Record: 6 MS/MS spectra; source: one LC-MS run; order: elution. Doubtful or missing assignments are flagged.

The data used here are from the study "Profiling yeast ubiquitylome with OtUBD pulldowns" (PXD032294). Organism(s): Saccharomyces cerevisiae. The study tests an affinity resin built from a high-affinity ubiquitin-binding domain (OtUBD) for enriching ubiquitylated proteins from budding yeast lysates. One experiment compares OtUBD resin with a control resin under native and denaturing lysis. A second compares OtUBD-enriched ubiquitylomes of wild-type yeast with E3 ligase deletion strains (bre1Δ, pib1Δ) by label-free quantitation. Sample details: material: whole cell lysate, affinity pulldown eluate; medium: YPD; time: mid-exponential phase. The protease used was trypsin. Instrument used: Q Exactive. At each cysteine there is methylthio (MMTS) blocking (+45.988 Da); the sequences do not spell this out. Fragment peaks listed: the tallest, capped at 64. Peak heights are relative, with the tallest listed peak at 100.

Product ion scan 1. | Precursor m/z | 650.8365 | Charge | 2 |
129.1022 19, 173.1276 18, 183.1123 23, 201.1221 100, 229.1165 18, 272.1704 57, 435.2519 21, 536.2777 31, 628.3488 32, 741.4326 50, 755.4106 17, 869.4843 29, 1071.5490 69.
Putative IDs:
- EVSDGAINKNPR with an M+1 precursor 90%
Formula: C53H90N18O20 | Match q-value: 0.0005 | Neutral mass: 1299.658 Da (M+1 peak)
Peaks accounted for: 272.1704 y2+, 628.3488 y5+, 741.4326 y6+, 869.4843 y8+, 435.2519 y8++, 1071.5490 y10+, 536.2777 y10++, 229.1165 b2+, 201.1221 a2+

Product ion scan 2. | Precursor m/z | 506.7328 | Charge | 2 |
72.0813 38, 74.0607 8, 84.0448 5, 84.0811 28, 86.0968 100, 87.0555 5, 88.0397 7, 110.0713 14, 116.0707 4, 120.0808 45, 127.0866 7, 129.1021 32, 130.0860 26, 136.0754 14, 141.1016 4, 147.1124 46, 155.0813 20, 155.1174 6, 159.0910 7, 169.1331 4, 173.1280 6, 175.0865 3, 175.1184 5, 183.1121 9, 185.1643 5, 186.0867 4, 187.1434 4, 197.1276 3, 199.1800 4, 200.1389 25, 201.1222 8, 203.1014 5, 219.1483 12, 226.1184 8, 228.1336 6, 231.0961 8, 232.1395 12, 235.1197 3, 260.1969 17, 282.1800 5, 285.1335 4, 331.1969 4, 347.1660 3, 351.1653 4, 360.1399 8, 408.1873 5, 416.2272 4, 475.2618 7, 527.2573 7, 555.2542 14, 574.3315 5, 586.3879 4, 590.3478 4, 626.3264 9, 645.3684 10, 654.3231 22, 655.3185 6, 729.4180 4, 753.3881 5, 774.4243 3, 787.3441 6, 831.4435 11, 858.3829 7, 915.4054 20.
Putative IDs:
- PGAGCSSFLK 99%
Formula: C43H69N11O13S2 | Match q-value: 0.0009 | Neutral mass: 1011.451 Da
Peaks accounted for: 147.1124 y1+, 260.1969 y2+, 787.3441 y7+, 858.3829 y8+, 915.4054 y9+, 155.0813 b2+, 226.1184 b3+, 129.1021 y1-H2O+, 130.0860 y1-NH3+, 127.0866 a2+, 186.0867 int GAG, 84.0811 immonium K-NH3, 86.0968 immonium L/I, 120.0808 immonium F

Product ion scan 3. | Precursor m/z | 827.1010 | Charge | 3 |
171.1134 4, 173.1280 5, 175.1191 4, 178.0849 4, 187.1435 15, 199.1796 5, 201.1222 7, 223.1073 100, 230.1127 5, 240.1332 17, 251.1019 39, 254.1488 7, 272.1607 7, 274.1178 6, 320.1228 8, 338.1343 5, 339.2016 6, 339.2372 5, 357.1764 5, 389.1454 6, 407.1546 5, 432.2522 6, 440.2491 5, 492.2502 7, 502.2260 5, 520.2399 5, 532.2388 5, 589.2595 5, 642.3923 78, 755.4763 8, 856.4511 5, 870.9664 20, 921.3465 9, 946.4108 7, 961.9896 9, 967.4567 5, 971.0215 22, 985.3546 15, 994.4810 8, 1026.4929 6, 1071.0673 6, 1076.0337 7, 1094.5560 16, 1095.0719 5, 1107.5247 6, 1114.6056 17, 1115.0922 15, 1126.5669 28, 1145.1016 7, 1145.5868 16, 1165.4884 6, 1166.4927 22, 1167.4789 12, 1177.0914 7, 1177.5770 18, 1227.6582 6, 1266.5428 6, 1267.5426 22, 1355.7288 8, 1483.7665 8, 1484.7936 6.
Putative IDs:
- SYSSLSISGIQQQSQEIPLREK with an M+1 precursor 90%
Formula: C106H176N30O38 | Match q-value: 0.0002 | Neutral mass: 2478.281 Da (M+1 peak)
Peaks accounted for: 432.2522 y3+, 642.3923 y5+, 755.4763 y6+, 1227.6582 y10+, 1355.7288 y11+, 1483.7665 y12+, 870.9664 y15++, 971.0215 y17++, 1071.0673 y19++, 1114.6056 y20++, 251.1019 b2+, 338.1343 b3+, 320.1228 b3-H2O+, 407.1546 b4-H2O+, 520.2399 b5-H2O+, 223.1073 a2+, 171.1134 int GI, 173.1280 int SL-CO, 201.1222 int SL

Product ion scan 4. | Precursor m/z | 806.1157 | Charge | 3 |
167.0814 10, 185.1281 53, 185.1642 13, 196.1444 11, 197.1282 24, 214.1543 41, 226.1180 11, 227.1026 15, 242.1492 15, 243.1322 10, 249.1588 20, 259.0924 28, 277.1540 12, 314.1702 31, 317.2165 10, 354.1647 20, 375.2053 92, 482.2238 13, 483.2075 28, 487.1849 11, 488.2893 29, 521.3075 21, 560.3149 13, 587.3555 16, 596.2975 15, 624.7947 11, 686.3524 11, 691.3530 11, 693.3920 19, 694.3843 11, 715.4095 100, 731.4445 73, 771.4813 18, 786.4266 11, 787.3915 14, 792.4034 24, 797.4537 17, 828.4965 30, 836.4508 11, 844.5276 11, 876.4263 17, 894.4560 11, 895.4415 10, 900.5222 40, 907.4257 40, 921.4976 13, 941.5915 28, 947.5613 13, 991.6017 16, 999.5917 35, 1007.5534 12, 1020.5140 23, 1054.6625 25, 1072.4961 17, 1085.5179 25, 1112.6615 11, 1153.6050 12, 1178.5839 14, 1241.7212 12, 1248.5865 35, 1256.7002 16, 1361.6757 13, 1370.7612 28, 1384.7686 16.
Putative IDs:
- SHLIELYDNYILLLPQTTLR with an M+1 precursor 90%
Formula: C112H179N27O32 | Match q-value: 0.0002 | Neutral mass: 2415.325 Da (M+1 peak)
Peaks accounted for: 715.4095 y6+, 828.4965 y7+, 1054.6625 y9+, 693.3920 b6+, 1085.5179 b9+, 1248.5865 b10+, 624.7947 b10++, 1361.6757 b11+

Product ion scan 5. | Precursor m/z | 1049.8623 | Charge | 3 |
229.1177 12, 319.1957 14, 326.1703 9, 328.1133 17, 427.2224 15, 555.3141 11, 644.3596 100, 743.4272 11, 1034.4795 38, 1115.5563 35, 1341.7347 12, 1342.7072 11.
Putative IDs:
- EVFVSDGENVDSSDLLVLLEDQVPVETKA with an M+1 precursor 60%
Neutral mass: 3146.565 Da (M+1 peak)
Peaks accounted for: 319.1957 y3+, 644.3596 y6+, 743.4272 y7+, 1115.5563 y10+, 229.1177 b2+, 326.1703 int PVE, 555.3141 int PVETK

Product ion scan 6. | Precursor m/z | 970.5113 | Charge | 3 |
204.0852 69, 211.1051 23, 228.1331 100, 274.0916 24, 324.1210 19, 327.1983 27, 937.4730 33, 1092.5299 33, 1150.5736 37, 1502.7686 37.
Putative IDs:
- VQVQFSYAIGIAEPLSLHVDTYGTATK with an M+1 precursor 60%
Neutral mass: 2908.512 Da (M+1 peak)
Peaks accounted for: 1092.5299 y10+, 1502.7686 y14+, 228.1331 b2+, 327.1983 b3+, 937.4730 y9-H2O+, 211.1051 b2-NH3+